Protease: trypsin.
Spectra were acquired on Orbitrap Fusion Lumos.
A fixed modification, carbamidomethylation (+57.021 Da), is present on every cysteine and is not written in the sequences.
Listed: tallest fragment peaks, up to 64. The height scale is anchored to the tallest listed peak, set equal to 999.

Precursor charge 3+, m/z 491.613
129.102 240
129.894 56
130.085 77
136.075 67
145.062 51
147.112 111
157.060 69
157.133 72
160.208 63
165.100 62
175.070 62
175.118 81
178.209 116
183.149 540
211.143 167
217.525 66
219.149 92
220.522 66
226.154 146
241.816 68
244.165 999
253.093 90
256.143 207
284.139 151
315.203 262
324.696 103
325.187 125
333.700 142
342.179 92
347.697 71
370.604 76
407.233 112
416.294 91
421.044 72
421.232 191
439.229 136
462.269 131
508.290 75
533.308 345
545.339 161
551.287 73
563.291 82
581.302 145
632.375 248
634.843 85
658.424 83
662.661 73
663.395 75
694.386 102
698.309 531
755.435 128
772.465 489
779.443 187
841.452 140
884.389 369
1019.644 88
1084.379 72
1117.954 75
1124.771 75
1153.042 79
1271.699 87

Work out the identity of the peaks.
- y1, 147.112
- y2, 244.165
- y3, 315.203
- y4, 462.269
- y5, 533.308
- y6, 632.375
- y7, 779.443
- b5, 581.302
- b6, 694.386
- b6 2+, 347.697
- b7, 841.452
- b7 2+, 421.232
- y1-H2O, 129.102
- y1-NH3, 130.085
- y2-H2O, 226.154
- b5-H2O, 563.291

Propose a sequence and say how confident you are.
LKDHSIFVAFAPK
Certainty: 99%
Other candidates: none

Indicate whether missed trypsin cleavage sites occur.
Missed after K2; count 1.